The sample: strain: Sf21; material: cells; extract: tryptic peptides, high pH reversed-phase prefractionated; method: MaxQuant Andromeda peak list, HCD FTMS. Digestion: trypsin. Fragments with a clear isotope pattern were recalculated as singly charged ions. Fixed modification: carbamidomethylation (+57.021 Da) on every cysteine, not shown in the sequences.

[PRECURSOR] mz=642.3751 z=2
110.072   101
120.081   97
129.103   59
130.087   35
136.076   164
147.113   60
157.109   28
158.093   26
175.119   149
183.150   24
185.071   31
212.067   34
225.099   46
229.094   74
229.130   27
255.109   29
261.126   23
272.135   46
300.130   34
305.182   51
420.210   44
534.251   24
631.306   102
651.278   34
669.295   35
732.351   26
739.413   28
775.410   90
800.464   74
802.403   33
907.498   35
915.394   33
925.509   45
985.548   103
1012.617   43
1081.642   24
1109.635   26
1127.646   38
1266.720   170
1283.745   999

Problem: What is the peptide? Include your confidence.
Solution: RDVLPSAVSIAR (99%)

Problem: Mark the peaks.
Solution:
1283.75 → p
175.12 → y1
800.46 → y8
272.14 → b2
925.51 → b9
1012.62 → y10
1127.65 → y11
907.50 → b9-H2O
255.11 → b2-NH3
157.11 → y1-H2O
739.41 → b7
229.13 → y2-NH3
1109.64 → b11
158.09 → y1-NH3
1081.64 → a11